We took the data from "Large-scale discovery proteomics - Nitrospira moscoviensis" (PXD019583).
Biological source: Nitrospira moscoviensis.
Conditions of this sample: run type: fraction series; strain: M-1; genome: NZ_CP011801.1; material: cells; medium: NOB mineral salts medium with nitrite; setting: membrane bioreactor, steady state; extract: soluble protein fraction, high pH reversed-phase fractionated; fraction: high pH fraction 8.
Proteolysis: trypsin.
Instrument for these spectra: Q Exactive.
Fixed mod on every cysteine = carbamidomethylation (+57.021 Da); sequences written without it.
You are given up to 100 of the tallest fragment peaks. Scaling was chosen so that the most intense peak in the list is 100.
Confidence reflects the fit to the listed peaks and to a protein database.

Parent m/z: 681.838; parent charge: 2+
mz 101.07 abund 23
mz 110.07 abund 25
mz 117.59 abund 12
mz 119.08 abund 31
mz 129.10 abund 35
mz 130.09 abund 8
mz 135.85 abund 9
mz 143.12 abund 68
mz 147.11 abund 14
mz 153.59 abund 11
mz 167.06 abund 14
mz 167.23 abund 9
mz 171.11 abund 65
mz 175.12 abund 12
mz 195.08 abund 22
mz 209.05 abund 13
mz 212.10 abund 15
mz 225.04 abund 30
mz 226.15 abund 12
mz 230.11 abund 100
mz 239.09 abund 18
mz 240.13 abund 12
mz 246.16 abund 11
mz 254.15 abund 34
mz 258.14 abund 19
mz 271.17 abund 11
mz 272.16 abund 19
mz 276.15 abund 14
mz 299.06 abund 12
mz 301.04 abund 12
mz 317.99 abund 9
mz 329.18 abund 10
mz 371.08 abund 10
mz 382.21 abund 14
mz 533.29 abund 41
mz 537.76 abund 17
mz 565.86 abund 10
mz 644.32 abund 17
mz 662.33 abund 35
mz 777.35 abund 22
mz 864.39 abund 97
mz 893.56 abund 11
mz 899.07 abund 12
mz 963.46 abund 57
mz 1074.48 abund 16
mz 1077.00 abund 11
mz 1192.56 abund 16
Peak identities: immonium Q (101.07) | y1-H2O (129.10) | y1-NH3 (130.09) | a2 (143.12) | y1 (147.11) | b2 (171.11) | internal TQ-H2O (212.10) | internal TQ (230.11) | b3-H2O (254.15) | y2-H2O (258.14) | b3 (272.16) | y2 (276.15) | internal TQV (329.18) | b4-H2O (382.21) | y5 (533.29) | y10-NH3++ (537.76) | y6-H2O (644.32) | y6 (662.33) | y7 (777.35) | y8 (864.39) | y9 (963.46) | y10-NH3 (1074.48) | y11 (1192.56)
Candidate: GLTQVSDEGSLEK
Reliability: 99%
Modified residues: none | Elemental formula: C56H95N15O24 | Theoretical neutral mass: 1361.6674 Da | Bonds covered: 9 of 12 | Precursor neutral mass: 1361.661 Da